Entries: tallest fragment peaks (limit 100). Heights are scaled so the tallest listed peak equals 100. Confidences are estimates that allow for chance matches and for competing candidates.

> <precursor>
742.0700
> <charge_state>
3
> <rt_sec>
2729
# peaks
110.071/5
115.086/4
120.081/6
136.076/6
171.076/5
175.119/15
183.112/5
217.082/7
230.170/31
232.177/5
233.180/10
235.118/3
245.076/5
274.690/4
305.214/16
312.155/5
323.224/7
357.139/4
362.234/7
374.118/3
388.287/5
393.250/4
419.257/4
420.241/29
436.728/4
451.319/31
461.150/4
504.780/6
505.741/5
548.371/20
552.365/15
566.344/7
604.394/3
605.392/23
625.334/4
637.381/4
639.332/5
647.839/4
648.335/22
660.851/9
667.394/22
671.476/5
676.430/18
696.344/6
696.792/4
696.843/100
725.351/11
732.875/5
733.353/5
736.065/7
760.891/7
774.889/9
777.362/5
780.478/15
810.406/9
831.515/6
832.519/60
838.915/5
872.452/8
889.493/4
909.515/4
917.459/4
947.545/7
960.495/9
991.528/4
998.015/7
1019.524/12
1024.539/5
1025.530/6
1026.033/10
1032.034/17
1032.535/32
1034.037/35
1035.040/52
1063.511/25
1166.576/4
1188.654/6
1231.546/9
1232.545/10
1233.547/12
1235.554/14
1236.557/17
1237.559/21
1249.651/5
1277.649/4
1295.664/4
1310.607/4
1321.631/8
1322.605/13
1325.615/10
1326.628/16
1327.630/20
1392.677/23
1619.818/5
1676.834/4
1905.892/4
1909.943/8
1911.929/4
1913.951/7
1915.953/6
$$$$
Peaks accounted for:
120.08: Imm-F
274.69: y2(2+)
305.21: tag ion
357.14: int. P(ox)GAD
362.23: b1
419.26: b2
436.73: b7-17(2+)
451.32: y1
548.37: y2
605.39: y3
639.33: b11(2+)
676.43: y4
696.84: b12(2+)
725.35: b13(2+)
736.07: p-18(3+)
774.89: b14(2+)
810.41: b15(2+)
832.52: y6
838.92: b16(2+)
872.45: b7-17
947.55: y7
1019.52: b8-17
1188.65: y10
1249.65: a11
1277.65: b11
1392.68: b12
1619.82: b15
1676.83: b16
Peptide: (tmtpro)-GGP(ox)GSRGFP(ox)GADGVAGPK(tmtpro)
Estimated confidence: favoured
Neutral mass: 2223.188 Da

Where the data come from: Organism(s): Homo sapiens. The protease used was trypsin. Tandem mass spectra were obtained on Orbitrap Exploris 480 by means of HCD fragmentation.